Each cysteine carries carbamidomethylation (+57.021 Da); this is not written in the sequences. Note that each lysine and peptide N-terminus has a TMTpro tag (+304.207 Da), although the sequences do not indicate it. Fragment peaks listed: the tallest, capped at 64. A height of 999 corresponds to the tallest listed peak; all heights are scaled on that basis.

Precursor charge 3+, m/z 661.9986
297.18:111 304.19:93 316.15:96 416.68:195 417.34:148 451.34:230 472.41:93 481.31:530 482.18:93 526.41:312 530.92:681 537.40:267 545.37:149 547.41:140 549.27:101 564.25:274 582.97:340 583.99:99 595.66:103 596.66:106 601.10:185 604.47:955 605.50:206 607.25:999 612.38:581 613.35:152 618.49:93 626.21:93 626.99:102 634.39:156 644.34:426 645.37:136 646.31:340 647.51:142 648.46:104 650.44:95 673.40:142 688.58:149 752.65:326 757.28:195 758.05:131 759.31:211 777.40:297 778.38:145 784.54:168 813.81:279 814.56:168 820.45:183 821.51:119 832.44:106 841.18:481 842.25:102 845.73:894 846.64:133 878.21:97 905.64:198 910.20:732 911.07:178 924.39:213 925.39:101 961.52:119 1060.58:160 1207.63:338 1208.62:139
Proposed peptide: IAGTNAEVM[Oxidation]PAQWEF
Reliability: fairly confident
Mods: oxidation on M9; Calculated mass: 1982.9733 Da; Precursor error: +0.4 ppm; Intensity explained: 39%; Bond coverage: 8 of 14; Cleavage: one end was not made by the enzyme
Explained peaks:
m/z 777.40: y6
m/z 924.39: y7
m/z 832.44: b6
m/z 961.52: b7
m/z 1060.58: b8
m/z 530.92: b8(2+)
m/z 1207.63: b9
m/z 604.47: b9(2+)
m/z 688.58: b11(2+)
m/z 752.65: b12(2+)
m/z 845.73: b13(2+)
m/z 910.20: b14(2+)
m/z 759.31: y6-18
m/z 481.31: y3 or b7(2+)
m/z 778.38: y6 iso1
m/z 925.39: y7 iso1
m/z 1208.62: b9 iso1

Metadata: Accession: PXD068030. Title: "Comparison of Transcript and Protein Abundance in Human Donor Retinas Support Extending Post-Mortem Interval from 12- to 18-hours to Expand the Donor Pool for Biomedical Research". Species sampled: Homo sapiens. Sample details: material: retina (macular punch inferior to fovea); mixed in multiplex: post-mortem interval 12 h and 18 h, 7 donors; fraction: high pH fraction 23% acetonitrile. Protein cleavage by trypsin. Spectra were acquired by CID fragmentation; the instrument was Orbitrap Eclipse. Fragment tolerance: 0.5 m/z.